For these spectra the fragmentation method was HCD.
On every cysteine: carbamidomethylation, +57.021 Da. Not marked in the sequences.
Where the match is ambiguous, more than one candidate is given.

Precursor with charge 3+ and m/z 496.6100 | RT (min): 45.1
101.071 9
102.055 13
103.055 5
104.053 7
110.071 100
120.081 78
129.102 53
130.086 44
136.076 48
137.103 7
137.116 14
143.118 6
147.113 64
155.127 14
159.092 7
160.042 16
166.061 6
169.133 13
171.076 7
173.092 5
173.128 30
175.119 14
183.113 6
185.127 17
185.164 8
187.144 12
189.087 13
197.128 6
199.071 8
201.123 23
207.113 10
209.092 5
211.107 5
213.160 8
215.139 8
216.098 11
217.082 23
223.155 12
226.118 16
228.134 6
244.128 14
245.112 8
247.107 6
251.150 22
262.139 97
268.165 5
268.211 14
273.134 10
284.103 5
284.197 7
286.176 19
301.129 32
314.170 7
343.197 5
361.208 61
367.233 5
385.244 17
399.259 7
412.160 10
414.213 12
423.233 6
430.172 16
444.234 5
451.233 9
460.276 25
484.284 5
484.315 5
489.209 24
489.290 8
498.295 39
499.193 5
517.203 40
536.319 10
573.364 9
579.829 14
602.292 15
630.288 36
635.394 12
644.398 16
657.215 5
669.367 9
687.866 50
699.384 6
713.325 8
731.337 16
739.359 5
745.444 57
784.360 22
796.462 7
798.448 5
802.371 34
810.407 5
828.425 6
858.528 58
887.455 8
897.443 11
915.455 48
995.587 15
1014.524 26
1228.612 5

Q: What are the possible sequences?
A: ISEYHLTAVIVDK
Confidence in the match: confident, 99%

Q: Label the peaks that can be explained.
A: 147.113 y(1) | 262.139 y(2) | 361.208 y(3) | 573.364 y(5) | 644.398 y(6) | 745.444 y(7) | 858.528 y(8) | 995.587 y(9) | 498.295 y(9)++ | 579.829 y(10)++ | 687.866 y(12)++ | 201.123 b(2) | 630.288 b(5) | 915.455 b(8) | 1014.524 b(9) | 129.102 y(1)-H2O | 130.086 y(1)-NH3 | 244.128 y(2)-H2O | 245.112 y(2)-NH3 | 343.197 y(3)-H2O | 489.290 y(9)-H2O++ | 183.113 b(2)-H2O | 897.443 b(8)-H2O | 173.128 a(2) | 602.292 a(5) | 887.455 a(8) | 173.092 int TA | 185.164 int VI-CO | 187.144 int LT-CO | 189.087 int SE-CO | 197.128 int LT-H2O | 199.071 int SE-H2O | 213.160 int VI | 215.139 int LT | 217.082 int SE | 223.155 int HL-CO | 251.150 int HL | 268.165 int LTA-H2O | 273.134 int YH-CO | 284.197 int AVI | 286.176 int LTA | 301.129 int YH | 385.244 int LTAV | 412.160 int EYH-H2O | 414.213 int YHL | 423.233 int HLTA | 430.172 int EYH | 517.203 int SEYH | 102.055 imm. E | 110.071 imm. H | 136.076 imm. Y

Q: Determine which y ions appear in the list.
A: y1, y2, y3, y5, y6, y7, y8, y9, y10 and y12.

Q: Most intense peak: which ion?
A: m/z 110.071 is imm. H: the immonium ion of histidine.

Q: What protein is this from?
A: Cadherin-5 (CDH5, P33151), residues 113 to 125.

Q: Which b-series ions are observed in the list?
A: b2, b5, b8 and b9.